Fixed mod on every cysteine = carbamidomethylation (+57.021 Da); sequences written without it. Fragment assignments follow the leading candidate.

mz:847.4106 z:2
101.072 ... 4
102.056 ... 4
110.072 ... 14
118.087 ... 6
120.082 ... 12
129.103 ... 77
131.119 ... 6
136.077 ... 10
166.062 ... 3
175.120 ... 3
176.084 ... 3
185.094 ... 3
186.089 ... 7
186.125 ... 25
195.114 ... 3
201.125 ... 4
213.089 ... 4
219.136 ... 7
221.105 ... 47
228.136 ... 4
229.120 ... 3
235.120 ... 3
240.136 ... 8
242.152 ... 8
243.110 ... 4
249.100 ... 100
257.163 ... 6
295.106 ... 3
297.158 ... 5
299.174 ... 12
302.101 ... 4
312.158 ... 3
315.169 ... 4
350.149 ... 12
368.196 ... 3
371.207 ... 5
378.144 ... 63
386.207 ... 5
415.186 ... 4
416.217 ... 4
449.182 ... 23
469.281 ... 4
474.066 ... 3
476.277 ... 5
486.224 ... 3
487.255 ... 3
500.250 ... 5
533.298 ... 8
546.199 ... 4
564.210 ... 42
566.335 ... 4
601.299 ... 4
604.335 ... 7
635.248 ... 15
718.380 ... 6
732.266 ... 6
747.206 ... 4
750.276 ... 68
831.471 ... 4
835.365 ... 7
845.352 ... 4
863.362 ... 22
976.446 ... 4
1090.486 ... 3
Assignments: [(118.09, "y1 +V"), (219.14, "y2 +T"), (476.28, "y4 +KE"), (533.30, "y5 +G"), (604.34, "y6 +A"), (718.38, "y7 +N"), (831.47, "y8 +I"), (249.10, "b2 +(pyro)-QH"), (378.14, "b3 +E"), (449.18, "b4 +A"), (564.21, "b5 +D"), (635.25, "b6 +A"), (750.28, "b7 +D"), (863.36, "b8 +L"), (976.45, "b9 +I"), (1090.49, "b10 +N"), (201.13, "y2-H2O"), (546.20, "b5-H2O"), (732.27, "b7-H2O"), (845.35, "b8-H2O"), (221.11, "a2"), (350.15, "a3"), (835.37, "a8"), (186.09, "internal-NA"), (186.13, "internal-GK"), (228.14, "internal-IN"), (229.12, "internal-DL"), (243.11, "internal-NAG"), (257.16, "internal-AGK"), (297.16, "internal-GKE-H2O"), (299.17, "internal-INA"), (302.10, "internal-DAD"), (315.17, "internal-GKE"), (371.21, "internal-NAGK"), (386.21, "internal-AGKE"), (415.19, "internal-DADL"), (416.22, "internal-GKET"), (101.07, "immonium Q"), (102.06, "immonium E"), (110.07, "immonium H")]
Candidate peptides: {"(pyro)-QHEADADLINAGKETV": "99%"}
Elemental formula: C71H112N20O28
Calculated monoisotopic mass: 1692.7955 Da
Cleavages seen: 13 of 15
Stretches of unproven order: Q1-H2, K13-E14

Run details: The sample material stems from Homo sapiens. The sample: clinical group: histologically normal; time: adult; material: B cells; extract: basic reversed-phase peptide fractionation; method: basic reversed-phase fractionation, LTQ Orbitrap Velos; fraction: 13. The fragmentation method was HCD.